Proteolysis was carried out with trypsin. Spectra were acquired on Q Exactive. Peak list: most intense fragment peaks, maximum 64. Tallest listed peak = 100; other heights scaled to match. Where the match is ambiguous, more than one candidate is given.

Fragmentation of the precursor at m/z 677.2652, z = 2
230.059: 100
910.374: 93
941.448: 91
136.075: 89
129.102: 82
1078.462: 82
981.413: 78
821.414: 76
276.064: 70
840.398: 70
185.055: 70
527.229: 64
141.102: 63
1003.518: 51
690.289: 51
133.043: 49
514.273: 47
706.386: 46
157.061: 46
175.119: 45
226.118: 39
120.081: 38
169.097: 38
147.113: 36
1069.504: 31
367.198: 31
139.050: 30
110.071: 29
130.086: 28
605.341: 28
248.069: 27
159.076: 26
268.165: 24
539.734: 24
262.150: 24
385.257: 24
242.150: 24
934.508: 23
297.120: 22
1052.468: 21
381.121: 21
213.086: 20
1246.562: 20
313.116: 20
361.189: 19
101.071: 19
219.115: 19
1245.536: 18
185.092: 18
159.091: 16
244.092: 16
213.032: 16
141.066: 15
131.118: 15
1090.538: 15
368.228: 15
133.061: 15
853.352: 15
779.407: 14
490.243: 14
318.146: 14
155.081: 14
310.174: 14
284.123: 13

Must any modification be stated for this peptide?
Yes: carbamidomethylation on C1 and carbamidomethylation on C8.

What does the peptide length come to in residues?
The peptide is 11 residues long.

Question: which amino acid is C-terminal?
The residue is lysine (K).

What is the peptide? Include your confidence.
- C(cam)DPAGYYC(cam)GYK 99%

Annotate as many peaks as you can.
- 129.10: y1-H2O
- 130.09: y1-NH3
- 133.04: a1
- 136.08: Y immonium
- 147.11: y1
- 226.12: int. PAG
- 248.07: a2
- 276.06: b2
- 284.12: int. DPA
- 310.17: y2
- 367.20: y3
- 381.12: int. YC(cam)G
- 527.23: y4
- 539.73: y9(2+)
- 690.29: y5
- 853.35: y6
- 910.37: y7
- 981.41: y8
- 1078.46: y9

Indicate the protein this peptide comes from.
Proteasome subunit alpha type (MEDL_52986, A0A8S3UDH9), residues 154 to 164.

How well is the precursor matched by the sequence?
The theoretical m/z is 677.2656, which gives an error of -0.5 ppm.

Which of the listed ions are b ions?
b2.